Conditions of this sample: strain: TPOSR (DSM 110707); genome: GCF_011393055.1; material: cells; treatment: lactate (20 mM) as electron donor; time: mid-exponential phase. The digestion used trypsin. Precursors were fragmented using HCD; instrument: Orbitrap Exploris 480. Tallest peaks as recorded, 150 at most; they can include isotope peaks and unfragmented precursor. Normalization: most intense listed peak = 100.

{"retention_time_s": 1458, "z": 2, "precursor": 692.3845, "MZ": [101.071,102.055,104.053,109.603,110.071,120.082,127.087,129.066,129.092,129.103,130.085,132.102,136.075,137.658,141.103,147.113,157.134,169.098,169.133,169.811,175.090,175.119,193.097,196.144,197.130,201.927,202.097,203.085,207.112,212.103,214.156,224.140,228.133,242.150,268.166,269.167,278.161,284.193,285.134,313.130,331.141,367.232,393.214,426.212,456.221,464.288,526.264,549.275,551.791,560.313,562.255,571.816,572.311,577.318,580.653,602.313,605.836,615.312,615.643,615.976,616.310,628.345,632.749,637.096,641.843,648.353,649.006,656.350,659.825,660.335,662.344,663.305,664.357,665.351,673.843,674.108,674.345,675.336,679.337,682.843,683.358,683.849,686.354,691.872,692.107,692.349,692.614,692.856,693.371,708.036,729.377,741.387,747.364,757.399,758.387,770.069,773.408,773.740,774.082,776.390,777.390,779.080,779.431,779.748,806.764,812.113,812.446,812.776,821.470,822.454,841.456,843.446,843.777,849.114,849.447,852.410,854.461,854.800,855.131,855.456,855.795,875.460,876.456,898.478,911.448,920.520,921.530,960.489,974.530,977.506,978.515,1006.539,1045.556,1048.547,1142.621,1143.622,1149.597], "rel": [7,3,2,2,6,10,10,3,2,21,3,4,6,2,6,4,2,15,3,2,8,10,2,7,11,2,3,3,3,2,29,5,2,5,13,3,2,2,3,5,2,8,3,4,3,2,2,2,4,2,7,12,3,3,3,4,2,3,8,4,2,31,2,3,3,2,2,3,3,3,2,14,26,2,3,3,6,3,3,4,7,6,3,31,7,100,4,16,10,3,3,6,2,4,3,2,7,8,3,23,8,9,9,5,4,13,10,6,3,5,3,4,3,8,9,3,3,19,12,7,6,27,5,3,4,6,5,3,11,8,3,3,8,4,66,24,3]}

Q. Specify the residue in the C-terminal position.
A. R (arginine).

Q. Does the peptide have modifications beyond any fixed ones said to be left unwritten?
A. No, there is none to report.

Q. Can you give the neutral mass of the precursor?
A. By the relation M = (m/z − 1.00728) × 2, M is 1382.754 Da.

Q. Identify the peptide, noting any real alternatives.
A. QIPAVVLTSNGER (confidence 0.99)

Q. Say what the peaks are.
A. 175.119 [y1 +R], 562.255 [y5], 663.305 [y6 +T], 776.390 [y7 +L], 875.460 [y8 +V], 974.530 [y9 +V], 1045.556 [y10 +A], 1142.621 [y11 +P], 571.816 [y11++], 628.345 [y12++ +I], 242.150 [b2 +QI], 758.387 [y7-H2O], 224.140 [b2-H2O], 393.214 [b4-NH3], 1006.539 [b10-NH3], 101.071 [a1], 214.156 [a2], 268.166 [internal-PAV], 367.232 [internal-PAVV], 102.055 [Imm-E], 269.167 [internal-PAV iso1], 777.390 [y7 iso1], 876.456 [y8 iso1], 1143.622 [y11 iso1]

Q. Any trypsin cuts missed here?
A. No missed sites.

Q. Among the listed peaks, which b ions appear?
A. b2.

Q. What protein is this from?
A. MoxR-like ATPase (SAMN02745219_02810, A0A1M6K7R0, Desulfofundulus thermosubterraneus), residues 165 to 177.

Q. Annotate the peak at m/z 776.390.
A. The ion at m/z 776.390 is y7, corresponding to the last 7 residues (LTSNGER), charge 1+.